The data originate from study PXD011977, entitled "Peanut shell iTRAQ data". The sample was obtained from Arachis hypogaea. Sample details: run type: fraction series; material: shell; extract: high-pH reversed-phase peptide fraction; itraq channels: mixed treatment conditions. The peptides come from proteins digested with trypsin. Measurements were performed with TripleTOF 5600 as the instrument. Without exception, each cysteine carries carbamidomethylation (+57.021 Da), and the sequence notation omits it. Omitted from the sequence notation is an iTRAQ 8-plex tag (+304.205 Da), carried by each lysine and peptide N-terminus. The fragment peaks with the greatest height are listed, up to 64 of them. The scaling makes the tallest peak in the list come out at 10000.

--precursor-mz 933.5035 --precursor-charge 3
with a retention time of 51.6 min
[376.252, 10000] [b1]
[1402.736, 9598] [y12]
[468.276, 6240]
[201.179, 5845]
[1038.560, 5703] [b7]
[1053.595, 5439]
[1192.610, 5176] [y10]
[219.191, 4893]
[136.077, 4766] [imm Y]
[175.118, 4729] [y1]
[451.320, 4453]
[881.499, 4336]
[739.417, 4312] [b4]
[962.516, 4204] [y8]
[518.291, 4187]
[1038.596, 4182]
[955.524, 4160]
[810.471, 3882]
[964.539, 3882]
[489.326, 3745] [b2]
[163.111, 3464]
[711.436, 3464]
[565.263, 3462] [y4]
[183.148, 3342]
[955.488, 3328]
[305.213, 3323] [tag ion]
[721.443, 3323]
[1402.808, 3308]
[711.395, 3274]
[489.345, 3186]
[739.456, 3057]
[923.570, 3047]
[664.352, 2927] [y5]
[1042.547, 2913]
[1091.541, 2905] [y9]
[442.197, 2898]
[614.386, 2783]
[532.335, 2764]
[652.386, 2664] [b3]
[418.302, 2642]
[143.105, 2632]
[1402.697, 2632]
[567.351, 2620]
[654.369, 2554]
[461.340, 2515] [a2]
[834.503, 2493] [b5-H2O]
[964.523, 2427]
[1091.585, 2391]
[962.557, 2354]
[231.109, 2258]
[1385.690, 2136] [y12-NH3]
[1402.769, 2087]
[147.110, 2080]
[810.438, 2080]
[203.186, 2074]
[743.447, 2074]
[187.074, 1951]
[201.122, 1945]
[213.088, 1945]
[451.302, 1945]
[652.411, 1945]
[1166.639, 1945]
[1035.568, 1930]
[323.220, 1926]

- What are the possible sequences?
  AIYSIADISGTPLTEGQIVNFER
Certainty: almost certain